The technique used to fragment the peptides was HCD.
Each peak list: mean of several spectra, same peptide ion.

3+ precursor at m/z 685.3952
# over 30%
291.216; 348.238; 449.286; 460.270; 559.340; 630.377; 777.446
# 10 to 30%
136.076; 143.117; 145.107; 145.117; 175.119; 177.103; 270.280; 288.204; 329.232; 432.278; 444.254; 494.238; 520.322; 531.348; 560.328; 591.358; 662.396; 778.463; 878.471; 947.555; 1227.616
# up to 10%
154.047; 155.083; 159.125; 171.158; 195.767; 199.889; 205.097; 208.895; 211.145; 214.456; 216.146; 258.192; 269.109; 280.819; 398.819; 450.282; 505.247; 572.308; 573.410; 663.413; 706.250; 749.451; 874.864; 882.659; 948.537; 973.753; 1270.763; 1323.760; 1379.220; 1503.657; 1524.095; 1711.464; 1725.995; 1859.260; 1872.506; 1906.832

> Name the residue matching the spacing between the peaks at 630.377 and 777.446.
Observed difference: 147.069. Matching residue: phenylalanine (F). Residue mass: 147.068.

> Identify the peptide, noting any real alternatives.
{"(itraq4)-LAMVAFLGFAVQAAATGK(itraq4)": 0.99}

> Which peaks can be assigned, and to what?
630.377  b5
348.238  y2
460.270  b3
559.340  b4
777.446  b6
449.286  y3
291.216  y1
145.107  whole tag
947.555  b8
520.322  y4
591.358  y5
662.396  y6
432.278  a3
177.103  int GF-CO
531.348  a4
329.232  b2
749.451  a6
205.097  int GF
450.282  y3 iso1
258.192  b1